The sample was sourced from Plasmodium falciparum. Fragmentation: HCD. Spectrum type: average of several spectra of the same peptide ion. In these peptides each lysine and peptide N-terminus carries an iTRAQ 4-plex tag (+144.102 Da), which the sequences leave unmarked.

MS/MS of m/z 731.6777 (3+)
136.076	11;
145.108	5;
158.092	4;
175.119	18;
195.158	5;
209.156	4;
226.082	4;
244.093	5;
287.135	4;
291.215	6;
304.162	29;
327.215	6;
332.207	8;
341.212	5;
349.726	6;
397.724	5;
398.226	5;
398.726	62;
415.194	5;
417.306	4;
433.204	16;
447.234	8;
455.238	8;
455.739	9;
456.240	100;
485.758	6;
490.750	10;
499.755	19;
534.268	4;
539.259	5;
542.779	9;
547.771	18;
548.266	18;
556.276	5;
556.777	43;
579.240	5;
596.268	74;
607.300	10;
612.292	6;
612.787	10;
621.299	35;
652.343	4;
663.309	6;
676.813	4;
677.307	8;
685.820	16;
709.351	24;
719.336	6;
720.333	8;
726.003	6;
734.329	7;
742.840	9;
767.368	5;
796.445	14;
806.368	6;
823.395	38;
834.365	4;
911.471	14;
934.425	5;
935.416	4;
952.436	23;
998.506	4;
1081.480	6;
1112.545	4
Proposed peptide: KYTDDSNEENIYEER
Est. probability: 99%
Next best: none in contention
Chemical formula: C87[13C]6H141N23[15N]2O36; Monoisotopic mass: 2192.0113 Da; Share of listed intensity explained: 86%; Cleavages seen: 13 of 14
Explained peaks:
136.076	11 imm. Y;
145.108	5 cleaved tag;
158.092	4 y1-NH3;
175.119	18 y1;
195.158	5 none;
209.156	4 b1(2+);
226.082	4 internal NE-H2O;
244.093	5 internal NE;
287.135	4 y2-NH3;
291.215	6 none;
304.162	29 y2;
327.215	6 none;
332.207	8 b3-H2O(2+);
341.212	5 b3(2+);
349.726	6 none;
397.724	5 none;
398.226	5 none;
398.726	62 b4(2+);
415.194	5 y3-H2O;
417.306	4 b1;
433.204	16 y3;
447.234	8 b5-H2O(2+);
455.238	8 none;
455.739	9 none;
456.240	100 b5(2+);
485.758	6 none;
490.750	10 b6-H2O(2+);
499.755	19 b6(2+);
534.268	4 none;
539.259	5 none;
542.779	9 none;
547.771	18 b7-H2O(2+);
548.266	18 b7-NH3(2+);
556.276	5 none;
556.777	43 b7(2+);
579.240	5 y4-NH3;
596.268	74 y4;
607.300	10 none;
612.292	6 b8-H2O(2+);
612.787	10 b8-NH3(2+);
621.299	35 b8(2+);
652.343	4 none;
663.309	6 none;
676.813	4 b9-H2O(2+);
677.307	8 b9-NH3(2+);
685.820	16 b9(2+);
709.351	24 y5;
719.336	6 none;
720.333	8 none;
726.003	6 prec-NH3(3+);
734.329	7 b10-NH3(2+);
742.840	9 b10(2+);
767.368	5 none;
796.445	14 b4;
806.368	6 y6-NH3;
823.395	38 y6;
834.365	4 none;
911.471	14 b5;
934.425	5 y7-H2O;
935.416	4 y7-NH3;
952.436	23 y7;
998.506	4 b6;
1081.480	6 y8;
1112.545	4 b7